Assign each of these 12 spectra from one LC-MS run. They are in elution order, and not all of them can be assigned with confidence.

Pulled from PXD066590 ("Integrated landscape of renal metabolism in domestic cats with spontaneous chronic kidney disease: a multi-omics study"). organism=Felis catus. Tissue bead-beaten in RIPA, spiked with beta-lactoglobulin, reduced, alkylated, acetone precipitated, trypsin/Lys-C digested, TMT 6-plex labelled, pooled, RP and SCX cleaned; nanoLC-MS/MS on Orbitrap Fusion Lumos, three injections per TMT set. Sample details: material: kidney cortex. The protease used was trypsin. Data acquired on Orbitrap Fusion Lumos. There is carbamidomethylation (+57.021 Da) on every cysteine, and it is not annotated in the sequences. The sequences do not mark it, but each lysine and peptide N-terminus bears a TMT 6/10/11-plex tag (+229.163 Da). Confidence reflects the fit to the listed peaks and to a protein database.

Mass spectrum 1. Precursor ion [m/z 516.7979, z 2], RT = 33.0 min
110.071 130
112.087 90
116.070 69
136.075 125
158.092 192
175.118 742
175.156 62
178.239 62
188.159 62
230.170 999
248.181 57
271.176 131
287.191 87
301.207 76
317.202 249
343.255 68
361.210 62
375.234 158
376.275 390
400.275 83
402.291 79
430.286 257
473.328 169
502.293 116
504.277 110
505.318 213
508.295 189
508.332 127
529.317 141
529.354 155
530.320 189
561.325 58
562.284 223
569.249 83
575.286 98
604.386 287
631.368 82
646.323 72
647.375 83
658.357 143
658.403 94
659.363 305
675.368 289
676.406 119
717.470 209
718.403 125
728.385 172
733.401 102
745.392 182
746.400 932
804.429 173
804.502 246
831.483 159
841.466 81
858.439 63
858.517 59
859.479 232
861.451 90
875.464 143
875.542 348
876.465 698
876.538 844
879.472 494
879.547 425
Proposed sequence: GIEESLR
Posterior probability: 0.75
Runners-up: another sequence or form (confidence 0.25)
Neutral mass: 1031.581 Da
Interpreted peaks:
ion	m/z
y1	175.118
y3	375.234
y4	504.277
y6	746.400
b1	287.191
b2	400.275
b3	529.317
b4	658.357
b5	745.392
y1-NH3	158.092
y2-NH3	271.176
imm. R-NH3	112.087
whole tag	230.170

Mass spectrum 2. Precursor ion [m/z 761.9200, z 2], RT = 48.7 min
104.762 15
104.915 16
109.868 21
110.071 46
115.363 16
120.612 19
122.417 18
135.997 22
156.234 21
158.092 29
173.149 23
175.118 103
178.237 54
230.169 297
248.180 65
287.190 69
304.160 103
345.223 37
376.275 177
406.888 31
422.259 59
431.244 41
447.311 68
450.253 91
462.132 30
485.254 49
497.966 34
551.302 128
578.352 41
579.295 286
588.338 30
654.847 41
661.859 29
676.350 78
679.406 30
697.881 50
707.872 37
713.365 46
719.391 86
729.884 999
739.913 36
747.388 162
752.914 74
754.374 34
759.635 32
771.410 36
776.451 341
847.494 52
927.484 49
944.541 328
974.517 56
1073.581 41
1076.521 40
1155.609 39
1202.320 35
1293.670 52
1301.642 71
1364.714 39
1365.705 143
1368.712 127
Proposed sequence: GPRGLYAFGAER
Posterior probability: 0.65
Runners-up: another sequence or form (confidence 0.35)
Neutral mass: 1521.825 Da
Interpreted peaks:
ion	m/z
y1	175.118
y2	304.160
b1	287.190
b7	944.541
y1-NH3	158.092
p-H2O^2+	752.914
whole tag	230.169

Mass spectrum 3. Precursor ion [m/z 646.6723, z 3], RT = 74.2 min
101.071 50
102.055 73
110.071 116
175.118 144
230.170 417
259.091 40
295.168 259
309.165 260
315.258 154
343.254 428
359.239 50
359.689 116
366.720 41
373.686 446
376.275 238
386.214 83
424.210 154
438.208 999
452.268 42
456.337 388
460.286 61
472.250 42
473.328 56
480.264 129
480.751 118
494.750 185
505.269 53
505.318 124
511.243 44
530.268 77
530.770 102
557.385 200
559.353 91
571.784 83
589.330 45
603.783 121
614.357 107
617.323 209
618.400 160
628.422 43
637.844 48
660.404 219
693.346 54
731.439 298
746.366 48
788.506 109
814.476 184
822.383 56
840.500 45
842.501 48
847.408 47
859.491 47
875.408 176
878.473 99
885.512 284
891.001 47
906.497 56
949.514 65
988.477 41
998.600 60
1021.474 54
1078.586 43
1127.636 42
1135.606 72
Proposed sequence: no peptide assigned
Neutral mass: 1936.995 Da
Some peaks fit a peptide that may have been co-isolated: YSHEEIAM(ox)ATVTALR [z=3] - y1 175.118, y3 359.239, y4 460.286, b2 480.264, y5 559.353, b3 617.323, y6 660.404, y7 731.439, b4 746.366, b5 875.408, y8 878.473, y9 949.514

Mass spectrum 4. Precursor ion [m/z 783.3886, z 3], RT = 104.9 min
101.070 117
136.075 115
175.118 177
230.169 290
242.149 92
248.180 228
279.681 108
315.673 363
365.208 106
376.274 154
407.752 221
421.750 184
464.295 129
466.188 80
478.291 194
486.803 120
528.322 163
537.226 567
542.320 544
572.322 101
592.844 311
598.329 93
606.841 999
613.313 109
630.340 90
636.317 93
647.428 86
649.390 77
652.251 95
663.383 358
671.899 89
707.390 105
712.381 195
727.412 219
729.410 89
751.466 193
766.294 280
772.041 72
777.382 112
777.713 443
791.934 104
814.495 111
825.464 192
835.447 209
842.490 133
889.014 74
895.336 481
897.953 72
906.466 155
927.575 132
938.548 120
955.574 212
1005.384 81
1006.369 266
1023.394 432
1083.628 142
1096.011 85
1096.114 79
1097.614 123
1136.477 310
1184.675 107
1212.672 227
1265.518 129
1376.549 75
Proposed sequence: not identified
Neutral mass: 2347.144 Da

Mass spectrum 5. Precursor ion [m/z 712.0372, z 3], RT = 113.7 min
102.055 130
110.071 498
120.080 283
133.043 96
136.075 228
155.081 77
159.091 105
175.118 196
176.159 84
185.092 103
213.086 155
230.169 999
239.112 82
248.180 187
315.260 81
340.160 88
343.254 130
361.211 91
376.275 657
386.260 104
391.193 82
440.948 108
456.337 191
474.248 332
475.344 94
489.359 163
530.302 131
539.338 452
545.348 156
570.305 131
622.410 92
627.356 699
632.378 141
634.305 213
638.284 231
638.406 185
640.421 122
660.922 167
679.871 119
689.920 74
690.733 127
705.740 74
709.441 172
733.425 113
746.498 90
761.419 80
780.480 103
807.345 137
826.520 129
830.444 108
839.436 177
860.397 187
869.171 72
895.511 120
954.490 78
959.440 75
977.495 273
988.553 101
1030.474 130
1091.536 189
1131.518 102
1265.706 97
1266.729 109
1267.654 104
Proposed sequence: unidentified
Neutral mass: 2133.090 Da

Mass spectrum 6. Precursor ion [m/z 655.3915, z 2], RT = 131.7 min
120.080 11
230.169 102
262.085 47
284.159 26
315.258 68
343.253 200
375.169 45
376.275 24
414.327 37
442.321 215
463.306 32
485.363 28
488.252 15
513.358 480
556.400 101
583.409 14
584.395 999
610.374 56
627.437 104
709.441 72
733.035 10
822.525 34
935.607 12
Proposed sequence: unassigned
Neutral mass: 1308.768 Da

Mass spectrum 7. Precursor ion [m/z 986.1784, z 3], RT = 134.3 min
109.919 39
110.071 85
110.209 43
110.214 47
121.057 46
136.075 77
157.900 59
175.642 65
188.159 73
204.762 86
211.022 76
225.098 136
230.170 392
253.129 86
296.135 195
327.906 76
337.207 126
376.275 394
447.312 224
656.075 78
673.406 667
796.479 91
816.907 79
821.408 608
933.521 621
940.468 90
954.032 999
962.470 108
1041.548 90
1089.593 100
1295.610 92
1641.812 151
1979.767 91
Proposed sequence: not identified
Neutral mass: 2955.513 Da

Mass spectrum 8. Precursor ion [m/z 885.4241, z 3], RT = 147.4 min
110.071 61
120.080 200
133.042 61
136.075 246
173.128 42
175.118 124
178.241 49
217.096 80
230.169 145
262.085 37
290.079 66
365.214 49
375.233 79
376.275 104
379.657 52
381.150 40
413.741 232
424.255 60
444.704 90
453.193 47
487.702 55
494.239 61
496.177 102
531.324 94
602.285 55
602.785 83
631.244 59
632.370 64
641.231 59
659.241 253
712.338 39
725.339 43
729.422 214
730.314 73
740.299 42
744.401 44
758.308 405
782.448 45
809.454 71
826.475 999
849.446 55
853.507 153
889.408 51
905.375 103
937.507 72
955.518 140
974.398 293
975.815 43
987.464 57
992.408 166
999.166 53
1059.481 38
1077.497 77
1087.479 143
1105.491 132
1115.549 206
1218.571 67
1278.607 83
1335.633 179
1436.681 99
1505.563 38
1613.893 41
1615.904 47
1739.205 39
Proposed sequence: unidentified
Neutral mass: 2653.250 Da

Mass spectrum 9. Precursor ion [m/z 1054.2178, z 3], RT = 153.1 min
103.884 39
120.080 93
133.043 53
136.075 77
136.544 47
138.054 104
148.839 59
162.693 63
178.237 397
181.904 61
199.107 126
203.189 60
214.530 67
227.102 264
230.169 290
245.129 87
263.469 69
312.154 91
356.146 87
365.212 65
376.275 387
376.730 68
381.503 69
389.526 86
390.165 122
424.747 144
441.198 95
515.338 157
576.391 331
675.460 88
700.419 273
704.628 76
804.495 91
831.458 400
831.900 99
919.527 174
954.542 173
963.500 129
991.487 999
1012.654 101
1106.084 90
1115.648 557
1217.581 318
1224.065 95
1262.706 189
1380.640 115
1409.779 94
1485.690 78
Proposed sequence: unknown
Neutral mass: 3159.632 Da

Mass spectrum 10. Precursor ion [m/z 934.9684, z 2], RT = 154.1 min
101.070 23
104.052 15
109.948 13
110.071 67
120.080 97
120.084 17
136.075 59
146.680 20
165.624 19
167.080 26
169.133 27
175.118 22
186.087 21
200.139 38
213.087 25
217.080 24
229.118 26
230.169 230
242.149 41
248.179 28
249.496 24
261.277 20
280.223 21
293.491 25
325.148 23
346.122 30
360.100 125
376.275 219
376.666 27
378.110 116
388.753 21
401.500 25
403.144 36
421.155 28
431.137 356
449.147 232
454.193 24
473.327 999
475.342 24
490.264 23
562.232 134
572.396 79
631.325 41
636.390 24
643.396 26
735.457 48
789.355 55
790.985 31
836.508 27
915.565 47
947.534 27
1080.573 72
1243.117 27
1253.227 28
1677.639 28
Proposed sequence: no peptide assigned
Neutral mass: 1867.922 Da

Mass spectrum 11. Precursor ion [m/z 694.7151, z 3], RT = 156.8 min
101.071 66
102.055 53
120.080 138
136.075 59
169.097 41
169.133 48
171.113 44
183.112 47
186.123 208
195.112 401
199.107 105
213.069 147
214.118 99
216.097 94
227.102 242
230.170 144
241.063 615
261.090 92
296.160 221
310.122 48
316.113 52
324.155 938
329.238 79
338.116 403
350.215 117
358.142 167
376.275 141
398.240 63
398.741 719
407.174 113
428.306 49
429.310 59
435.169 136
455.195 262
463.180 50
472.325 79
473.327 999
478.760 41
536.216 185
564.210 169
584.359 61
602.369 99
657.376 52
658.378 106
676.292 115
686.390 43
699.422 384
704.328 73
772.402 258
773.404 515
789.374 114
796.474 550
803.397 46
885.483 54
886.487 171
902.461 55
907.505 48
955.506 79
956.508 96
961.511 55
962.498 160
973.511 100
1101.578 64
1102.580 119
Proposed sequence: not identified
Neutral mass: 2081.123 Da

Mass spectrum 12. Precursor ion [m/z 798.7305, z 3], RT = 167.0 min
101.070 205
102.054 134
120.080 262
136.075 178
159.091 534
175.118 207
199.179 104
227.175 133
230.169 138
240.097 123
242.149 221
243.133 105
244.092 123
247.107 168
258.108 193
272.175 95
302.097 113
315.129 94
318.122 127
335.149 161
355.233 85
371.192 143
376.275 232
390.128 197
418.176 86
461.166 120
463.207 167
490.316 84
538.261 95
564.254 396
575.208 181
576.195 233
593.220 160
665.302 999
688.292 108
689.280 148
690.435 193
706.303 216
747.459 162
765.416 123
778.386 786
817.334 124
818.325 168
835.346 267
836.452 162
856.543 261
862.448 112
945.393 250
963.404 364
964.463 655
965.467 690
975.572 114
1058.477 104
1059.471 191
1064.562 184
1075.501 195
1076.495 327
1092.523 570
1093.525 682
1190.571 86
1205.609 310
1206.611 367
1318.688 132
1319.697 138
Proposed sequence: unassigned
Neutral mass: 2393.170 Da